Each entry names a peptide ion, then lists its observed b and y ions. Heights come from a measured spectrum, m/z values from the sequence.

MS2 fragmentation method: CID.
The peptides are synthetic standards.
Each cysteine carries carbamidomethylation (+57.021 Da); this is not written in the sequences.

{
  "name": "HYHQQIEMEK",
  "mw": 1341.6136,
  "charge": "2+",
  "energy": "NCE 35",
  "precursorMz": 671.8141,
  "mass_to_charge": [276.155,301.130,389.194,404.198,407.196,438.188,468.720,521.753,534.240,536.238,566.247,598.761,603.285,649.323,694.306,777.381,807.390,905.440,936.432,1042.499,1067.473,1196.515,1205.562],
  "ab": [417,5557,139,139,1666,139,972,972,833,1528,555,1666,3193,1250,417,1111,1250,2222,1805,10000,972,1111,833],
  "ion": ["y2","b2","y6²⁺","b6²⁺","y3","b3","b7²⁺","y8²⁺","b8²⁺","y4","b4","b9²⁺","y9²⁺","y5","b5","y6","b6","y7","b7","y8","b8","b9","y9"]
}

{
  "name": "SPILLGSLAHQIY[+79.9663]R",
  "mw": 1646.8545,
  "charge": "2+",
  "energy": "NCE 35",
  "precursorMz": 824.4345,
  "mass_to_charge": [298.176,411.260,418.149,490.739,495.293,524.344,531.233,534.255,559.322,562.766,581.366,615.864,619.308,659.291,668.398,675.850,732.392,737.379,781.482,796.350,852.519,867.387,980.471,989.578,1067.503,1117.636,1124.525,1230.720,1237.609,1350.693,1463.777,1473.750],
  "ab": [1000,1500,1000,300,100,1100,1400,300,400,1300,700,300,1100,1600,1400,3000,3301,900,2300,10000,900,4099,1400,1700,2000,1200,7202,1300,2500,1100,100,900],
  "ion": ["b3","b4","y2","y7²⁺","b10²⁺","b5","y3","y8²⁺","b11²⁺","y9²⁺","b6","b12²⁺","y10²⁺","y4","b7","y11²⁺","y12²⁺","b13²⁺","b8","y5","b9","y6","y7","b10","y8","b11","y9","b12","y10","y11","y12","b13"]
}

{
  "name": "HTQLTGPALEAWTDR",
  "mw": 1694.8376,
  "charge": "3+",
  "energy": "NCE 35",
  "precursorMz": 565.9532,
  "mass_to_charge": [175.119,289.140,290.146,291.156,324.659,367.172,368.193,389.180,391.194,403.711,445.722,460.253,480.257,481.241,524.775,529.767,558.278,560.293,577.273,581.304,608.801,638.326,648.310,653.333,665.344,703.857,729.373,735.378,761.370,777.353,779.897,806.416,890.437,919.500,961.474,1048.542,1119.579],
  "ab": [300,200,1500,100,400,300,500,700,3201,1500,1400,7598,1000,500,10000,1200,800,2300,7798,800,900,700,4800,4700,200,4500,200,500,2100,3301,300,2600,700,1000,200,400,400],
  "ion": ["y1","y4²⁺","y2","b5²⁺","y5²⁺","b3","b7²⁺","y6²⁺","y3","b8²⁺","y7²⁺","b9²⁺","b4","y8²⁺","b10²⁺","y9²⁺","y10²⁺","b11²⁺","y4","b5","y11²⁺","b6","y5","b12²⁺","y12²⁺","b13²⁺","y13²⁺","b7","b14²⁺","y6","y14²⁺","b8","y7","b9","y8","b10","b11"]
}

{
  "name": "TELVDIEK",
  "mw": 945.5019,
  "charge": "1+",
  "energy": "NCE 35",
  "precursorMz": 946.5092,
  "mass_to_charge": [276.155,344.182,389.239,443.250,504.266,558.277,603.335,671.361,716.419,800.404,845.461],
  "ab": [200,2500,3999,1801,6602,6299,3501,3899,10000,3999,600],
  "ion": ["y2","b3","y3","b4","y4","b5","y5","b6","y6","b7","y7"]
}

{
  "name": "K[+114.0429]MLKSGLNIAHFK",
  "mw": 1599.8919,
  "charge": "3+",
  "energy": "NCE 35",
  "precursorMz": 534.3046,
  "mass_to_charge": [187.596,216.124,244.138,251.642,294.181,308.184,351.702,365.206,374.186,380.213,421.748,431.240,436.755,450.259,487.270,493.776,502.277,550.318,557.822,585.837,614.364,615.365,654.366,679.884,702.397,727.900,729.404,759.418,842.488,872.502,899.510,986.545,1099.629,1170.666],
  "ab": [100,100,200,200,2800,400,200,1400,2100,400,2200,1700,2000,400,2900,3301,10000,1500,3601,700,7798,6802,3201,3401,500,4600,5298,1000,5601,1500,300,1400,100,500],
  "ion": ["b2²⁺","y3²⁺","b3²⁺","y4²⁺","y2","y5²⁺","b5²⁺","y6²⁺","b2","b6²⁺","y7²⁺","y3","b7²⁺","y8²⁺","b3","b8²⁺","y4","b9²⁺","y10²⁺","b10²⁺","y11²⁺","b4","b11²⁺","y12²⁺","b5","b12²⁺","y6","b6","y7","b7","y8","b8","b9","b10"]
}

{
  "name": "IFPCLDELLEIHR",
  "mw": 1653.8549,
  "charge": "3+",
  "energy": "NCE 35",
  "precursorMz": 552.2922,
  "mass_to_charge": [261.160,697.858,771.393],
  "ab": [4375,10000,1042],
  "ion": ["b2","y11²⁺","y12²⁺"]
}

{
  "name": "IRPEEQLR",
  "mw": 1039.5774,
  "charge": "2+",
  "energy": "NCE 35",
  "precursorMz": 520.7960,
  "mass_to_charge": [175.119,270.192,288.203,377.198,386.203,416.262,433.740,464.254,496.288,545.304,625.330,674.347,753.389,771.400,866.473],
  "ab": [700,2100,100,400,1200,1400,200,600,1500,1899,1400,200,1200,10000,1500],
  "ion": ["y1","b2","y2","b6²⁺","y6²⁺","y3","b7²⁺","y7²⁺","b4","y4","b5","y5","b6","y6","b7"]
}